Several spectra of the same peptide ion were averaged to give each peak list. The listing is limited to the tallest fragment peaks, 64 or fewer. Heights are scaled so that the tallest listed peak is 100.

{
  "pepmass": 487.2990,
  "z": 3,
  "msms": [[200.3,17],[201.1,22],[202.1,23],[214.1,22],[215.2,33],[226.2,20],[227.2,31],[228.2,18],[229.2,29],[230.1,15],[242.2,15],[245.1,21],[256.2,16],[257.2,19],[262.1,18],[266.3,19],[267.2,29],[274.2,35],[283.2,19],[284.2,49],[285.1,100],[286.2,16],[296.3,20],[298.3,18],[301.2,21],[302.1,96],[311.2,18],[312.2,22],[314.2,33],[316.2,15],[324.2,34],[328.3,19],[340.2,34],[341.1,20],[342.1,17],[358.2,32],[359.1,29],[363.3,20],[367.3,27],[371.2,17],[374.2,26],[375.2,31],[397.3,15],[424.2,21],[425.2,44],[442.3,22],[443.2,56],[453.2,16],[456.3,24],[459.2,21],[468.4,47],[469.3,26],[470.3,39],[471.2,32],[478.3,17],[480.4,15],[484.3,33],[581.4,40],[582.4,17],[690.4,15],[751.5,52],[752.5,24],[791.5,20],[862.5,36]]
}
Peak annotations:
  266.3 y2
  314.2 b3
  367.3 y3
  456.3 a5
  468.4 y4
  484.3 b5
  581.4 y5
  582.4 y5 M+1
  751.5 y7
  752.5 y7 M+1
Top candidate: LAELGPQGLITTL(+6.02)K (confident, 99%)
Monoisotopic mass: 1458.8753 Da
Order taken from the database: L1-E3, L4-G5, P6-Q7, G8-L9, L13-K14

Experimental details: The sample was taken from Escherichia coli. MS2 fragmentation method: HCD. Fragment m/z values are accurate only to about 0.5.